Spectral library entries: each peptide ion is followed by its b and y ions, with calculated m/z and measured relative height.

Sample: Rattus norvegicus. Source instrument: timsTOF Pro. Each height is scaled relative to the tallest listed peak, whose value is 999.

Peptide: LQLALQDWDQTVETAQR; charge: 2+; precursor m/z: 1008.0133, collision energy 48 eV
242.1499  458 [b2], 355.2340  500 [b3], 374.2146  718 [y3], 426.2711  968 [b4], 475.2623  104 [y4], 539.3552  468 [b5], 604.3049  999 [y5], 667.4138  229 [b6]
703.3734  728 [y6], 782.4407  583 [b7], 804.4210  114 [y7], 932.4796  666 [y8], 1047.5065  489 [y9], 1312.6532  468 [b11], 1589.7554  520 [y13]

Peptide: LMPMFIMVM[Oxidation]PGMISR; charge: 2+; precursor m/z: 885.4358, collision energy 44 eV
620.2935  705 [b5], 660.3497  729 [y6], 733.3776  341 [b6], 807.3851  999 [y7], 864.4180  494 [b7], 906.4536  247 [y8], 1037.4940  917 [y9], 1110.5219  400 [b9]
1150.5781  811 [y10], 1297.6465  270 [y11], 1525.7397  129 [y13]

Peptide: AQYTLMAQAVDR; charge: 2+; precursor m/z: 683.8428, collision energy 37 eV
200.1030  666 [b2], 290.1459  548 [y2], 363.1663  437 [b3], 460.2514  370 [y4], 464.2140  333 [b4], 577.2980  437 [b5], 588.3100  592 [y5], 659.3471  548 [y6]
708.3385  296 [b6], 790.3876  999 [y7], 903.4717  148 [y8], 1004.5193  570 [y9], 1167.5826  407 [y10]

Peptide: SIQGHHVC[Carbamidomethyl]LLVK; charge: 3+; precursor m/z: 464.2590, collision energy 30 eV
359.2653  571 [y3], 434.7573  894 [y7^2], 460.2138  999 [b8^2], 472.3493  586 [y4], 503.2867  165 [y8^2], 531.7975  488 [y9^2], 632.3800  383 [y5], 660.3212  353 [b6]
731.4484  383 [y6], 868.5073  188 [y7], 1062.5876  353 [y9]

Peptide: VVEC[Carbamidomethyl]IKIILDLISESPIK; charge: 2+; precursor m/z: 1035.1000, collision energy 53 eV
357.2496  815 [y3], 444.2816  486 [y4], 660.3563  815 [y6], 729.3964  999 [b6], 842.4804  670 [b7], 955.5645  526 [b8]

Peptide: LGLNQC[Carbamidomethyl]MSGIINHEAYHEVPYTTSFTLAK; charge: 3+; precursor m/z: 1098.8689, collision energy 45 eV
331.2340  999 [y3], 666.3821  929 [y6], 817.3695  464 [b7], 904.4016  577 [b8], 1034.4724  718 [b18^2], 1074.5071  774 [b10], 1084.0066  506 [b19^2], 1111.0498  661 [y19^2]
1128.5935  886 [y10]

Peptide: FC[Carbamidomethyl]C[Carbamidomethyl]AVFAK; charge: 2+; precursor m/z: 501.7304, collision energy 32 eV
308.1064  295 [b2], 468.1370  365 [b3], 535.3239  999 [y5], 638.2425  408 [b5], 695.3545  712 [y6], 855.3851  287 [y7]

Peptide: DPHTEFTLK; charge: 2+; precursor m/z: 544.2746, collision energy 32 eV
213.0870  264 [b2], 260.1969  343 [y2], 350.1459  235 [b3], 361.2445  206 [y3], 451.1936  219 [b4], 508.3130  376 [y4], 580.2361  256 [b5], 637.3555  198 [y5]
727.3046  508 [b6], 738.4033  999 [y6], 828.3522  334 [b7], 875.4622  363 [y7], 941.4363  210 [b8]